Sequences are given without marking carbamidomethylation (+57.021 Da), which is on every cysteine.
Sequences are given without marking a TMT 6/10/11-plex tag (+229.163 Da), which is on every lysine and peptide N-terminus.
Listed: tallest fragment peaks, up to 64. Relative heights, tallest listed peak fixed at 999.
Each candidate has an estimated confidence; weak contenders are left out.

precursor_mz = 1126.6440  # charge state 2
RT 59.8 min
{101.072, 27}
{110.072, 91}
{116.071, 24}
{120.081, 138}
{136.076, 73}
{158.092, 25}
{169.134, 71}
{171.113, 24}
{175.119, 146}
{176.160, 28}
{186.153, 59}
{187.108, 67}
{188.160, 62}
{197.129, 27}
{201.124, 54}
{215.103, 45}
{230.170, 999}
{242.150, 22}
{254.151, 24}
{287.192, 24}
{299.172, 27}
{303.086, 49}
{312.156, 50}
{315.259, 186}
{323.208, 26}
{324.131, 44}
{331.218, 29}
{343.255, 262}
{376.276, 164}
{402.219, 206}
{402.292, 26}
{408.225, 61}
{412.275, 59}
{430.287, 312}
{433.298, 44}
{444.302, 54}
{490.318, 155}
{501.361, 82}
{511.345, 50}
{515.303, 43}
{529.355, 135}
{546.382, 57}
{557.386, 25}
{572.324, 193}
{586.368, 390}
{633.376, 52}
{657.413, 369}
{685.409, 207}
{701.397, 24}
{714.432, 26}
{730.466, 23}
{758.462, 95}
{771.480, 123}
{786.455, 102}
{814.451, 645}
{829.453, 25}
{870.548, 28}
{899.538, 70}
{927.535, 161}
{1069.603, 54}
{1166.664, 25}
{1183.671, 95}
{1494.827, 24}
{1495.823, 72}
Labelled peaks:
  175.119 y1
  586.368 y5
  701.397 y6
  829.453 y7
  1183.671 y10
  1494.827 y13
  343.255 b1
  430.287 b2
  529.355 b3
  657.413 b4
  758.462 b5
  1069.603 b8
  158.092 y1-NH3
  1166.664 y10-NH3
  412.275 b2-H2O
  511.345 b3-H2O
  315.259 a1
  402.292 a2
  501.361 a3
  730.466 a5
  299.172 internal GLQ
  312.156 internal PVD
  101.072 immonium Q
  230.170 intact tag
Matches: {"ISVQTPVDQLLQDGLQLR": 0.90, "ISVQTPVDQLLQDLGQLR": 0.05}
Two adjacent residues could be the other way round.
Mods: only the fixed ones
Elemental formula: C96[13C]4H171N26[15N]O31
Theoretical neutral mass: 2251.2739 Da
Bond coverage: 10 of 17

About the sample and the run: The biological material was derived from Mus musculus. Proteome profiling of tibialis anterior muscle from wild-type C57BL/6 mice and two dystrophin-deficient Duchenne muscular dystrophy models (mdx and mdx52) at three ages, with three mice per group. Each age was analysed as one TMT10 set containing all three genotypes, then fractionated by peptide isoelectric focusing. The peptides result from digestion with trypsin. Spectra were recorded on Q Exactive using HCD fragmentation.